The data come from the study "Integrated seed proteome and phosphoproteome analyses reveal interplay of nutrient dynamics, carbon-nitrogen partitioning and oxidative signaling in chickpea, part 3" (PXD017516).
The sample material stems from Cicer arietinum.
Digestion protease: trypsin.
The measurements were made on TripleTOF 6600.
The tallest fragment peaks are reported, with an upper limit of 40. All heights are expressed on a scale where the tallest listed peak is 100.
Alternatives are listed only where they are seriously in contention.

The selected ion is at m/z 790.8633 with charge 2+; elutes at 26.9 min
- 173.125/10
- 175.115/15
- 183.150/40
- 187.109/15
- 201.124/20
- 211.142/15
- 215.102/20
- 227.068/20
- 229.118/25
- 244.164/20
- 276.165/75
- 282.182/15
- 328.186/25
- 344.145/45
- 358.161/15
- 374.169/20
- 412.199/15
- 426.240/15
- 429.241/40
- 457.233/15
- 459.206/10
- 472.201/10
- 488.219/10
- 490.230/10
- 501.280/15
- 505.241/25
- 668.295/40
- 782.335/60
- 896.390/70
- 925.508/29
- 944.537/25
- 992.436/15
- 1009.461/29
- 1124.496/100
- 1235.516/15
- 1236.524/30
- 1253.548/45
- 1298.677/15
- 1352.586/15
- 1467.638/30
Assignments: {"y2": 276.165, "y4": 505.241, "y5": 668.295, "y6": 782.335, "y7": 896.390, "y8": 1009.461, "y9": 1124.496, "y10": 1253.548, "y11": 1352.586, "y12": 1467.638, "b2": 229.118, "b3": 328.186, "b4": 457.233, "y3-NH3": 374.169, "y4-NH3": 488.219, "y8-NH3": 992.436, "y10-H2O": 1235.516, "y10-NH3": 1236.524, "a2": 201.124, "DV-CO internal": 187.109, "DV internal": 215.102, "DVE internal": 344.145, "EDL internal": 358.161, "EDLN internal": 472.201}
Ranking:
* LDVEDLNNYNDTR 99%
Modified residues: none | Calculated monoisotopic mass: 1579.7114 Da | Precursor mass error: +0.4 ppm | Stretches of unproven order: N10-D11, T12-R13